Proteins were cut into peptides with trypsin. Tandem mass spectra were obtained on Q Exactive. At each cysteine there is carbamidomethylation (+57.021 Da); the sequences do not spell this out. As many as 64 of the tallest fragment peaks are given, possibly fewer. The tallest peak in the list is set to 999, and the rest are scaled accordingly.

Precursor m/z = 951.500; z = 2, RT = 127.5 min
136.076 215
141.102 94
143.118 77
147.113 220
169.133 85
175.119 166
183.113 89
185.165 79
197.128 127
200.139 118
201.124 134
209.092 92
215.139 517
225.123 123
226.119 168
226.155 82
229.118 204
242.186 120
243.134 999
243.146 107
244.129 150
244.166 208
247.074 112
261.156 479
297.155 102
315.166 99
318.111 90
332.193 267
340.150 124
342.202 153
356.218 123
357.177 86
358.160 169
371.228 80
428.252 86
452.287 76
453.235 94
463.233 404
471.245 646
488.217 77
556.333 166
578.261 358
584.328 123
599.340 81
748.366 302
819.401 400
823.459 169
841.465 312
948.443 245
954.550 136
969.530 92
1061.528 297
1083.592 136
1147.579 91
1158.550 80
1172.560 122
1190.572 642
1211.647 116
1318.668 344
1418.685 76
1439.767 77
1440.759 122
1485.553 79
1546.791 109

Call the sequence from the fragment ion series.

The precursor ion (m/z 951.500, charge 2+) has a neutral mass of 1900.985 Da.

y ladder as read from the C-terminus, with water plus a proton (19.018) as the base:
y1 147.113: +128.095 = K
y2 261.156: +114.043 = N
y3 332.193: +71.037 = A
y4 463.233: +131.040 = M
y5 578.261: +115.028 = D
y7 748.366: +170.105 = a gap that could be A + V, or G + L/I
y8 819.401: +71.035 = A
y9 948.443: +129.042 = E
y10 1061.528: +113.085 = L/I
y11 1190.572: +129.044 = E
y12 1318.668: +128.096 = K
y14 1546.791: +228.123 = a gap that could be D + L/I, or E + V
From the last y ion to the intact peptide (MH+): 355.20 = an unread stretch

The b ions, taken from the N-terminus, build up from a proton (1.007):
b2 243.134: +242.127 = a gap that could be E + L/I, or K + N
b3 356.218: +113.084 = L/I
b4 471.245: +115.027 = D
b5 584.328: +113.083 = L/I
b7 841.465: +257.137 = a gap that could be E + K, or R + T
b8 954.550: +113.085 = L/I
b9 1083.592: +129.042 = E
b 1211.647: +128.055 = a gap that could be Q, or A + G
b 1439.767: +228.120 = a gap that could be D + L/I, or E + V

Given the precursor mass, the b ion at 1211.647 and the y ion at 748.366 break bonds that are 57.01 apart: G
Given the precursor mass, the b ion at 1211.647 and the y ion at 578.261 break bonds that are 113.09 apart: L/I

Result: (242.127 Da)LDLKELEAGLDMANK, incomplete where a mass is shown. Each L may be isoleucine.

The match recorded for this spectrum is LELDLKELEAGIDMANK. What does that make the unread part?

Gap 242.127 -> LE (242.127)
Whole peptide: calculated 1900.982 Da, measured 1900.985.

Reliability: 99%
Annotated peaks: y1 (147.11), y2 (261.16), y3 (332.19), y4 (463.23), y5 (578.26), y7 (748.37), y8 (819.40), y9 (948.44), y10 (1061.53), y11 (1190.57), y12 (1318.67), y14 (1546.79), b2 (243.13), b3 (356.22), b4 (471.25), b5 (584.33), b7 (841.47), b8 (954.55), b9 (1083.59), b11 (1211.65), b13 (1439.77), y2-H2O (243.15), y2-NH3 (244.13), y3-NH3 (315.17), y11-H2O (1172.56), b2-H2O (225.12), b4-H2O (453.24), b7-H2O (823.46), a2 (215.14), a5 (556.33), internal LD-CO (201.12), internal LD (229.12), internal LK (242.19), internal DM (247.07), internal DMA (318.11), internal ELD-H2O (340.15), internal LDL (342.20), internal AGID (357.18), internal ELD (358.16), internal LKE (371.23), b13 M+1 (1440.76)